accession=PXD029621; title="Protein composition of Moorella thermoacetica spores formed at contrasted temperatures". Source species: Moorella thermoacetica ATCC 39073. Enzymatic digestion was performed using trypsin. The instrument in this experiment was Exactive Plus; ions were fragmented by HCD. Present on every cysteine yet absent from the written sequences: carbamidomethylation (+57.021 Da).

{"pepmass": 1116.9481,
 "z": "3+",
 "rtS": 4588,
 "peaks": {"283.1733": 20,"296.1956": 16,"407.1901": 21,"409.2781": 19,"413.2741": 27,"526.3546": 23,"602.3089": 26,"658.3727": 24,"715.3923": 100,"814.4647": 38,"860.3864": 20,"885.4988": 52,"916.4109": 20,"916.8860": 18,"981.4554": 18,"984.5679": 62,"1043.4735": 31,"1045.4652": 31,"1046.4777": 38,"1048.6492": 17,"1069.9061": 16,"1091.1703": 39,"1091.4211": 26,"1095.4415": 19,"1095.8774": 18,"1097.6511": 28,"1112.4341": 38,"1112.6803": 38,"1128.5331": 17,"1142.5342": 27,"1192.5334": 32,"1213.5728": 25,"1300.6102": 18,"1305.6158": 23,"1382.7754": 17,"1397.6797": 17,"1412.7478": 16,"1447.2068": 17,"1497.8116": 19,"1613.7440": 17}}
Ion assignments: PGK internal 283.1733 | b_3-H2O 296.1956 | b_4-H2O 409.2781 | LSLV internal 413.2741 | b_5 526.3546 | y_6 658.3727 | y_7 715.3923 | y_8 814.4647 | y_9 885.4988 | y_10 984.5679 | y_11 1097.6511 | y_14 1382.7754 | b_14 1497.8116
Sequence: LLSLVPGKPYQEDGAVAIDGDLIVAVGPTAELK
Chance of being right: 90%
Competing matches: nothing close
Formula: C152H250N36O48; Calculated mass: 3347.8228 Da; Precursor error: -0.1 ppm; Bonds covered: 9 of 32; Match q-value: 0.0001; Order not shown by the fragments: L1-V5, P6-G14, A15-D19, G20-L22, P28-K33
Probably mixed in: KYDPYLDEYLTDDAEVIIFGQGAHM(ox)ETAK (3+), giving b_3 407.1901 | y_8 860.3864 | y_10 1045.4652 | y_11 1192.5334 | b_10 1300.6102 | y_12 1305.6158